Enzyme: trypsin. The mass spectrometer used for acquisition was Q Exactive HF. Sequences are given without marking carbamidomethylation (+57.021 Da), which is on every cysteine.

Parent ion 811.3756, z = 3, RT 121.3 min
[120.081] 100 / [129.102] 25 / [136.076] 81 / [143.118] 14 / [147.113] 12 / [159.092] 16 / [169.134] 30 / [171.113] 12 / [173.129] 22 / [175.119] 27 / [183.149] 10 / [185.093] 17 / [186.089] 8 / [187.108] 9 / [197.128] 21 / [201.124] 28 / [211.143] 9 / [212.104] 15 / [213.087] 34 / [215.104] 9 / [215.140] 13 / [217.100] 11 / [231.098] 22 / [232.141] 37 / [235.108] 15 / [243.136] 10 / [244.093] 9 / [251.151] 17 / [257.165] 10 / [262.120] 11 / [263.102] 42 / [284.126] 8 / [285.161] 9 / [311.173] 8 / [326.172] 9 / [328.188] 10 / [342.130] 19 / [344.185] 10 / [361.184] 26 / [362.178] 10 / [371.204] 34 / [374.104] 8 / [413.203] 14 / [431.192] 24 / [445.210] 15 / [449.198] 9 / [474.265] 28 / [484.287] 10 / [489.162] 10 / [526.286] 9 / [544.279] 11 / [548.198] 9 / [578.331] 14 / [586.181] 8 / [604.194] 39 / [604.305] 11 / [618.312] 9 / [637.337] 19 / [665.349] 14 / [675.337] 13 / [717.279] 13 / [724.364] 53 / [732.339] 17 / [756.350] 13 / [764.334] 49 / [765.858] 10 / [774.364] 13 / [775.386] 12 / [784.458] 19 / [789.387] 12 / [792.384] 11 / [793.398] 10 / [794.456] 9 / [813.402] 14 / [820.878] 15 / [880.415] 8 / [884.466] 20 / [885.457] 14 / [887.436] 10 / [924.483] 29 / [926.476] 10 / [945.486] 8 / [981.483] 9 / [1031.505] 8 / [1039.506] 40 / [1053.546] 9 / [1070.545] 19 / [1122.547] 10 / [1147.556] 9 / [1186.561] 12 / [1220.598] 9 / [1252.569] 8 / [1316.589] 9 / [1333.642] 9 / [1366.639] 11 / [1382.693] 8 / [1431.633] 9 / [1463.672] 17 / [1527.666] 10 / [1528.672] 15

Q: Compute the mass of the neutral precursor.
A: Neutral mass: 2431.105 Da; formula: (m/z − 1.00728) × 3.

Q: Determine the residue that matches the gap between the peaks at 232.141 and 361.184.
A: That is a gap of 129.043, so it matches glutamate (E) (residue mass 129.043).

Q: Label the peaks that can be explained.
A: 175.119 = y(1) +R, 232.141 = y(2) +G, 361.184 = y(3) +E, 474.265 = y(4) +I, 637.337 = y(5) +Y, 724.364 = y(6) +S, 924.483 = y(8) +LS, 1039.506 = y(9) +D, 1186.561 = y(10) +M(ox), 1527.666 = y(13) +PDE, 764.334 = y(13)(2+), 820.878 = y(14)(2+) +L, 263.102 = b(2) +FD, 362.178 = b(3) +V, 449.198 = b(4) +S, 792.384 = b(7) +ITE, 793.398 = y(7)-18, 1122.547 = y(10)-64, 1463.672 = y(13)-64, 732.339 = y(13)-64(2+), 431.192 = b(4)-18, 544.279 = b(5)-18, 774.364 = b(7)-18, 887.436 = b(8)-18, 235.108 = a(2), 326.172 = int. LPD, 342.130 = int. PDE, 344.185 = int. ITE, 489.162 = int. PDEM(ox), 604.194 = int. PDEM(ox)D, 717.279 = int. PDEM(ox)DL, 120.081 = immonium F, 136.076 = immonium Y, 1528.672 = y(13)+i

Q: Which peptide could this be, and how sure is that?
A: FDVSITELPDEM(ox)DLSSYIEGR
Match confidence: 99%

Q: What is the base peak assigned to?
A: m/z 120.081 is identified as immonium F, representing the immonium ion of phenylalanine.

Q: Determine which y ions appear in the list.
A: y1, y2, y3, y4, y5, y6, y8, y9, y10, y13 and y14.

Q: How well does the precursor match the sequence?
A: That is an error of -2.1 ppm, since the calculated m/z is 811.3773.